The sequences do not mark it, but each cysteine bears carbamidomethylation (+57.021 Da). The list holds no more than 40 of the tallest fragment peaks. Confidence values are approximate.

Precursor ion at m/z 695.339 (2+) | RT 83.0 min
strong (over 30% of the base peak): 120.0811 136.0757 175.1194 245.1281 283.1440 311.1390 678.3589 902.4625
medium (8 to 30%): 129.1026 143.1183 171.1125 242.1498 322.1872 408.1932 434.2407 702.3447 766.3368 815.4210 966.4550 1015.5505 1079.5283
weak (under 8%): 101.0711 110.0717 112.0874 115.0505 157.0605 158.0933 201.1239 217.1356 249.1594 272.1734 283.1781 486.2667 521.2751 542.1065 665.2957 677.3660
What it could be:
#1 FYLSLTDDLM(+15.99)R, probability 0.99
Modified residues: oxidation on M10
Molecular formula: C62H96N14O20S
Bonds covered: 5 of 10
Precursor neutral mass: 1388.663 Da
Labelled peaks:
  112.0874 imm R-NH3
  120.0811 imm F
  136.0757 imm Y
  158.0933 y_1-NH3
  175.1194 y_1
  201.1239 int LS
  283.1440 a_2
  311.1390 b_2
  486.2667 y_4-CH4SO
  665.2957 y_5
  702.3447 y_6-CH4SO
  766.3368 y_6
  815.4210 y_7-CH4SO
  902.4625 y_8-CH4SO
  966.4550 y_8
  1079.5283 y_9

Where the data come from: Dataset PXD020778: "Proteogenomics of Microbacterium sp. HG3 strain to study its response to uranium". The biological material was derived from Microbacterium sp. Proteins were separated by SDS-PAGE, gel bands were excised and digested with trypsin, and peptides were analysed by nanoLC-MS/MS with a 180-min gradient on a Q Exactive HF. Conditions of this sample: strain: HG3. Digested with trypsin. Analysis was carried out on Q Exactive HF.